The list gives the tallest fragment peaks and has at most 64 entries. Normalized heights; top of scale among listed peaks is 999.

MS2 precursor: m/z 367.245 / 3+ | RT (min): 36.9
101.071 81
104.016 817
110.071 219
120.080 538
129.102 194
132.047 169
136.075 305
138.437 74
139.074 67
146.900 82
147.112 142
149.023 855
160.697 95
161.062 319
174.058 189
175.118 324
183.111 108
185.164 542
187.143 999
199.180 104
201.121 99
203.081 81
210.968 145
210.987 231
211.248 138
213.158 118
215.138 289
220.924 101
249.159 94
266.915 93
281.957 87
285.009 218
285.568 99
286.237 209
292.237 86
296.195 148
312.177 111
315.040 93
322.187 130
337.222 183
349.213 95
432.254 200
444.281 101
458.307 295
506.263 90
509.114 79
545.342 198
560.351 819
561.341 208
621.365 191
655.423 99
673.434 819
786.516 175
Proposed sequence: IVTLLGSLRK
Assignment confidence: near certain
PTMs: none
Formula: C50H94N14O13
Theoretical neutral mass: 1098.7125 Da
Share of listed intensity explained: 27%
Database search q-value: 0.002
Precursor neutral mass: 1098.713 Da
Order taken from the database: I1-V2, G6-R9
Fragment ions:
101.071 81 none
104.016 817 none
110.071 219 none
120.080 538 none
129.102 194 y1-18
132.047 169 none
136.075 305 none
138.437 74 none
139.074 67 none
146.900 82 none
147.112 142 y1
149.023 855 none
160.697 95 none
161.062 319 none
174.058 189 none
175.118 324 none
183.111 108 none
185.164 542 a2
187.143 999 none
199.180 104 none
201.121 99 none
203.081 81 none
210.968 145 none
210.987 231 none
211.248 138 none
213.158 118 b2
215.138 289 none
220.924 101 none
249.159 94 none
266.915 93 none
281.957 87 none
285.009 218 none
285.568 99 none
286.237 209 none
292.237 86 none
296.195 148 b3-18
312.177 111 none
315.040 93 none
322.187 130 none
337.222 183 y6(2+)
349.213 95 none
432.254 200 none
444.281 101 y8(2+)
458.307 295 none
506.263 90 none
509.114 79 none
545.342 198 none
560.351 819 y5
561.341 208 none
621.365 191 none
655.423 99 y6-18
673.434 819 y6
786.516 175 y7

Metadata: Enzyme used for proteolysis: trypsin. The peptides were measured on Q Exactive HF.